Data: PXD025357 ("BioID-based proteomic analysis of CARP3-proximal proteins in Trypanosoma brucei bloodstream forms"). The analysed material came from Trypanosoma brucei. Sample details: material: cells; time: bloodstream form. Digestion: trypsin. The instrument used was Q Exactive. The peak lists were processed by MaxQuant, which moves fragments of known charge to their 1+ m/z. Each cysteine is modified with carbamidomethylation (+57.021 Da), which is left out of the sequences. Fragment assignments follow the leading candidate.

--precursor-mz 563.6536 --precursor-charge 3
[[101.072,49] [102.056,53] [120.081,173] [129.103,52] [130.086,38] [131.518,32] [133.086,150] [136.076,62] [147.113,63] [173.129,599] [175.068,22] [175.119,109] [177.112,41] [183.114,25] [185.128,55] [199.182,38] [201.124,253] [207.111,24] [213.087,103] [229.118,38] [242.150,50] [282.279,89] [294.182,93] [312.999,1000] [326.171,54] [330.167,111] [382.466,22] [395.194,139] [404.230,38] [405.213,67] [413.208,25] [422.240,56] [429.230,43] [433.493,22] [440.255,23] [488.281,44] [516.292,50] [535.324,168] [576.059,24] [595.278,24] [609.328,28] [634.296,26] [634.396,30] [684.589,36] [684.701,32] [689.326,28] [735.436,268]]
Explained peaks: {"y(1) +K": 147.113, "y(2) +F": 294.182, "y(3) +Q": 422.240, "y(4) +I": 535.324, "y(5) +V": 634.396, "y(6) +T": 735.436, "b(2) +TV": 201.124, "b(3) +E": 330.167, "b(4) +V": 429.230, "y(1)-H2O": 129.103, "y(1)-NH3": 130.086, "y(3)-H2O": 404.230, "y(3)-NH3": 405.213, "b(2)-H2O": 183.114, "a(2)": 173.129, "internal PD": 213.087, "internal VE": 229.118, "internal IQ": 242.150, "internal EVP": 326.171, "Imm-Q": 101.072, "Imm-E": 102.056, "Imm-F": 120.081}
Top candidate: TVEVPDLSITVIQFK
P(correct): 0.99
Alternatives: none
PTMs: none
Molecular formula: C78H129N17O24
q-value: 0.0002
Precursor neutral mass: 1687.939 Da
Stretches of unproven order: T1-V2, P5-I9